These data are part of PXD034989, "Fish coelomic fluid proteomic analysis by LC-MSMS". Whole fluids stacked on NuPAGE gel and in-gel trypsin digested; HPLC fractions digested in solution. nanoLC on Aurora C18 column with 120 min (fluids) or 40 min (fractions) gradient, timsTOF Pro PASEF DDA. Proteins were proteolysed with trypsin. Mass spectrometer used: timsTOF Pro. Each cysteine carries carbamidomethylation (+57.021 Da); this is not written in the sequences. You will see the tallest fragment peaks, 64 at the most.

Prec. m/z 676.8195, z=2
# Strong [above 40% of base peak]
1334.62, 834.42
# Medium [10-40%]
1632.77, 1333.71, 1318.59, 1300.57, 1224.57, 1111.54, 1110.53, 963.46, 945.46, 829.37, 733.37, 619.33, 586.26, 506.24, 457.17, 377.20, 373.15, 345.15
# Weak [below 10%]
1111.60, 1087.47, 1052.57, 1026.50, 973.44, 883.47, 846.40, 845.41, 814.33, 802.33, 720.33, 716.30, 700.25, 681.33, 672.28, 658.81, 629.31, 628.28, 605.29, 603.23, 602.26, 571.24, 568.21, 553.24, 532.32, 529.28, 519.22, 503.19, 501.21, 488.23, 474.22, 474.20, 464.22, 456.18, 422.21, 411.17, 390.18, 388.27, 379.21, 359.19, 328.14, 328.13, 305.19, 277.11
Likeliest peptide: QNFETNLEETK
Estimated confidence: near certain
Mods: none | Elemental formula: C57H89N15O23 | Monoisotopic mass: 1351.6256 Da | Error: -0.8 ppm | Backbone bonds with an ion: 8 of 10 | Measured neutral mass: 1351.624 Da
Peak identities: 834.42: y7 | 963.46: y8 | 506.24: y4 | 733.37: y6 | 619.33: y5 | 373.15: b3-NH3 | 377.20: y3 | 945.46: y8-H2O | 829.37: b7-H2O | 1110.53: y9 | 1224.57: y10 | 1087.47: b9-H2O | 359.19: y3-H2O | 390.18: b3 | 603.23: b5-NH3 | 602.26: b5-H2O | 716.30: b6-H2O | 519.22: b4 | 488.23: y4-H2O | 501.21: b4-H2O